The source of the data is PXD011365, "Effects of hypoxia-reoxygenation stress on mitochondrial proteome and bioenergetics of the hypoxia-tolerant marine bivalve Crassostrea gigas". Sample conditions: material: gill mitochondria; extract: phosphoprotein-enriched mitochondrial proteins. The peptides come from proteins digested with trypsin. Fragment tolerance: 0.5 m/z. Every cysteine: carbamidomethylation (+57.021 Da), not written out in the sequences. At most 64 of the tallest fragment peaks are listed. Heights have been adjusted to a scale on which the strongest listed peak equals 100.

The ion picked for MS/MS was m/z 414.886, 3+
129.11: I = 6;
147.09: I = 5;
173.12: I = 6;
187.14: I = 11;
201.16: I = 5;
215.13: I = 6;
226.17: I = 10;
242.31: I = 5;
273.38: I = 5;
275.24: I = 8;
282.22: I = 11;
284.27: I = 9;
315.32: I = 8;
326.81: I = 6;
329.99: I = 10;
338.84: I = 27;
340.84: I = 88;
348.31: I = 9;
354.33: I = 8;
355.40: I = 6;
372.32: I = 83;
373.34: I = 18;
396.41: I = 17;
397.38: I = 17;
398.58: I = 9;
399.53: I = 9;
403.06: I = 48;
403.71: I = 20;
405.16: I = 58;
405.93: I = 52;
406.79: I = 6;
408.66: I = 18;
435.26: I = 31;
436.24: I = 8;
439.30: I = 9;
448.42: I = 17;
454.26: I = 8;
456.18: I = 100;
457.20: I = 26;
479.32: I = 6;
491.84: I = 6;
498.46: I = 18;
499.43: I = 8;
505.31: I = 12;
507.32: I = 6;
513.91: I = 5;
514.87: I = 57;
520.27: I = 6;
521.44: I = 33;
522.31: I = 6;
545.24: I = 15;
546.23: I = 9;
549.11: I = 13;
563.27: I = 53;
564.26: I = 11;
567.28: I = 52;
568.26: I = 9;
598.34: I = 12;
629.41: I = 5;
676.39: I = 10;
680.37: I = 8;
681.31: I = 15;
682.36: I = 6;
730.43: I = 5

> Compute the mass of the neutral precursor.
1241.636 Da, which is the difference m/z − 1.00728 multiplied by 3.

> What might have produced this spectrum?
HSAASILQSSNK
ID confidence: very strong, 99%

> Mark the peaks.
340.84 b7 2+; 405.16 b8 2+; 563.27 y5; 567.28 b6; 435.26 y4; 338.84 y6 2+; 448.42 b9 2+; 549.11 b11 2+; 282.22 y5 2+; 564.26 y5 13C; 676.39 y6; 568.26 b6 13C; 284.27 b6 2+; 348.31 y3; 680.37 b7; 275.24 b6-H2O 2+; 454.26 b5; 491.84 b10 2+; 129.11 y1-H2O; 147.09 y1

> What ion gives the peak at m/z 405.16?
The ion observed at m/z 405.16 is b8 2+. It represents the first 8 residues (HSAASILQ), charge 2+.

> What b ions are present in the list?
b5, b6, b7, b8, b9, b10 and b11.